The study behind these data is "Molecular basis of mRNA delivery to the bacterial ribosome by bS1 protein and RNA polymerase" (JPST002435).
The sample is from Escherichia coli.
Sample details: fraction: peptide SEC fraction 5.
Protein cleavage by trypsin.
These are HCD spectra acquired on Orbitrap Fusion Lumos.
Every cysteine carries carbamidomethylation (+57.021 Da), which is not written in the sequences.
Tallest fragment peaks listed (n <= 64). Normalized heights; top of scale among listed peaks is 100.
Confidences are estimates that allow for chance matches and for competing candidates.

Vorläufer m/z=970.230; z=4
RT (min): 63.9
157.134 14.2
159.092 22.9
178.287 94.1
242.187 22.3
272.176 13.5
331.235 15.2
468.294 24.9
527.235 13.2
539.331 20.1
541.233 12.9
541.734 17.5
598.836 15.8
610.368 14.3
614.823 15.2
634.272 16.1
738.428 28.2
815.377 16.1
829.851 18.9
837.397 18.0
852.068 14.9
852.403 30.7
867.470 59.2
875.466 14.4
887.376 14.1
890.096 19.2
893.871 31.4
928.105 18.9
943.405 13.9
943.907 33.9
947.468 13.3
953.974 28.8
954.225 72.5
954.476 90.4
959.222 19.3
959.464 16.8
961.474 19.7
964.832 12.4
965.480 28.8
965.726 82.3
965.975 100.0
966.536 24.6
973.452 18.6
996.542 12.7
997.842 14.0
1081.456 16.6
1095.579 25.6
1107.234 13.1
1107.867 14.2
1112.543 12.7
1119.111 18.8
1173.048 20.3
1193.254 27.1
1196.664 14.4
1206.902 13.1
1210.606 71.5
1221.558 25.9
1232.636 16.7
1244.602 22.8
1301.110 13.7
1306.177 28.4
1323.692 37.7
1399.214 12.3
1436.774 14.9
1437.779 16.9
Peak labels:
ion	m/z
y3	331.235
y4	468.294
y5	539.331
y6	610.368
y7	738.428
y8	867.470
y9	966.536
y10	1095.579
y11	1210.606
y12	1323.692
y13	1436.774
y18^2	996.542
b8	887.376
b10	1081.456
b10^2	541.233
b11^2	634.272
b15^2	893.871
b16^2	943.405
b22^3	852.068
b24^3	928.105
y2-H2O	242.187
precursor-CH4SO^4	953.974
precursor-H2O^4	965.480
precursor-NH3^4	965.726
W immonium	159.092
b10^2 isotope	541.734
b22^3 isotope	852.403
b16^2 isotope	943.907
precursor-CH4SO^4 isotope	954.225
precursor-CH4SO^4 2nd isotope	954.476
precursor-NH3^4 isotope	965.975
y13 isotope	1437.779
Suggested sequence: M[+15.9949]SMGHEVVGHWFNEEVKENLALLDEVEQAAHALK via the M+1 peak (tentative); else M[+15.9949]SMGHEVVGHWFNEEVKEN[+0.9840]LALLDEVEQAAHALK (doubtful); else MSM[+15.9949]GHEVVGHWFNEEVKEN[+0.9840]LALLDEVEQAAHALK (doubtful); else M[+15.9949]SMGHEVVGHWFN[+0.9840]EEVKENLALLDEVEQAAHALK (doubtful)